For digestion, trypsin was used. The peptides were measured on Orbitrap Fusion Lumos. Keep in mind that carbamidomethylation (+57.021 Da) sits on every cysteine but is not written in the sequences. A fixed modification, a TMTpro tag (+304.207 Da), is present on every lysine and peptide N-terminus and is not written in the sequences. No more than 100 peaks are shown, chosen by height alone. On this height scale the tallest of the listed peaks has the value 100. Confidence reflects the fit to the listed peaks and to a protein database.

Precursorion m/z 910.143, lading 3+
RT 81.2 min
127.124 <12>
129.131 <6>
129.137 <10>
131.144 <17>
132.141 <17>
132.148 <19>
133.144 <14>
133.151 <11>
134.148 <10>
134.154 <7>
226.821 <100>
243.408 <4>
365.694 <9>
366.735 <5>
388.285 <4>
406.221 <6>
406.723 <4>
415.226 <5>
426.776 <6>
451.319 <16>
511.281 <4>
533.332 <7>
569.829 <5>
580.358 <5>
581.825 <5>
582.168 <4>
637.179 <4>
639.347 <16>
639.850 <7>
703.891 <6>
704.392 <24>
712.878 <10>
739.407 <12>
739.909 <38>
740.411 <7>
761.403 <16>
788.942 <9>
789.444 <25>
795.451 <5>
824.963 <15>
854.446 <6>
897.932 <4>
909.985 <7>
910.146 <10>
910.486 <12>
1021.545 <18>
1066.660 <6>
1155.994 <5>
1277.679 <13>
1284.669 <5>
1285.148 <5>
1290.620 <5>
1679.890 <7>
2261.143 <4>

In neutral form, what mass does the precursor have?
2727.407 Da, obtained as 3 × (m/z − 1.00728).

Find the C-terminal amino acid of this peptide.
It is lysine (K).

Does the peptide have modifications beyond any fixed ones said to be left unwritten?
No, nothing to report.

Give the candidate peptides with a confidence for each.
1) IGTRFPADDFPWPENTEK	0.99

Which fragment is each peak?
| m/z | ion |
|---|---|
| 451.319 | y1 |
| 580.358 | y2 |
| 795.451 | y4 |
| 1021.545 | y6 |
| 511.281 | y6²⁺ |
| 366.735 | b4²⁺ |
| 581.825 | b8²⁺ |
| 1277.679 | b9 |
| 639.347 | b9²⁺ |
| 712.878 | b10²⁺ |
| 761.403 | b11²⁺ |
| 854.446 | b12²⁺ |
| 910.146 | precursor³⁺ |
| 127.124 | reporter ion |
| 129.131 | reporter ion |
| 129.137 | reporter ion |
| 131.144 | reporter ion |
| 132.141 | reporter ion |
| 132.148 | reporter ion |
| 133.144 | reporter ion |
| 133.151 | reporter ion |
| 134.148 | reporter ion |
| 134.154 | reporter ion |
| 639.850 | b9²⁺ iso1 |
| 910.486 | precursor³⁺ iso1 |

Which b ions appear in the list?
b4, b8, b9, b10, b11 and b12.

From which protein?
Penicillin-binding protein 1B (mrcB, Q6MI27), residues 739 to 756.